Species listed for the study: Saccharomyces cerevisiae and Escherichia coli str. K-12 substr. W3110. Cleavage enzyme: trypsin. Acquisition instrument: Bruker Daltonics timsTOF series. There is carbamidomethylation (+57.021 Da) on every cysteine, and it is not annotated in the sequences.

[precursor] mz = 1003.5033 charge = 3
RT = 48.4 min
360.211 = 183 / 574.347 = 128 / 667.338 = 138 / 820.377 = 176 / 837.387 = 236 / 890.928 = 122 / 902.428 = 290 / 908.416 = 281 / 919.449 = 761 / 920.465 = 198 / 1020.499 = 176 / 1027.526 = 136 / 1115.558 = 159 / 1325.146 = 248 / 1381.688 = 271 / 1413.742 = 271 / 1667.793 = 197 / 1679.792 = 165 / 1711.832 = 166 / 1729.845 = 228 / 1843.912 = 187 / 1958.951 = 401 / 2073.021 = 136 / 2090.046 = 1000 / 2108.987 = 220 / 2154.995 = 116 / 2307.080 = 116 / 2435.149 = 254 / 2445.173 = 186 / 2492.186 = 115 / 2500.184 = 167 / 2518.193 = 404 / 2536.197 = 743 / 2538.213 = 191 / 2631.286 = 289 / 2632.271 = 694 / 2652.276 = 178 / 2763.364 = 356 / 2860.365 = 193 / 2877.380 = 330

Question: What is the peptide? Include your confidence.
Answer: {"LATEFSGNVPVLNAGDGSNQHPTQTLLDL": 0.99}

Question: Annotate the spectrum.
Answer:
y3: 360.211
y5: 574.347
b8: 820.377
y17^2+: 890.928
b9-NH3: 902.428
b9: 919.449
b11: 1115.558
b26^2+: 1325.146
b27^2+: 1381.688
b14: 1413.742
b18-H2O: 1711.832
b18: 1729.845
b19: 1843.912
y20-NH3: 2073.021
y20: 2090.046
b21: 2108.987
b23: 2307.080
b24: 2435.149
b25-H2O: 2518.193
b25: 2536.197
b26-H2O: 2631.286
b26-NH3: 2632.271
b28-NH3: 2860.365
b28: 2877.380

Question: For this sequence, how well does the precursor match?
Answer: The m/z calculates to 1003.5035, so the error is -0.2 ppm.

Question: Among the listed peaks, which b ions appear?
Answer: b8, b9, b11, b14, b18, b19, b21, b23, b24, b25, b26, b27 and b28.

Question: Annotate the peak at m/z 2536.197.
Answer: The m/z 2536.197 peak is b25, meaning the first 25 residues (LATEFSGNVPVLNAGDGSNQHPTQT), charge 1+.

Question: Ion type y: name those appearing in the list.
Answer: y3, y5, y17 and y20.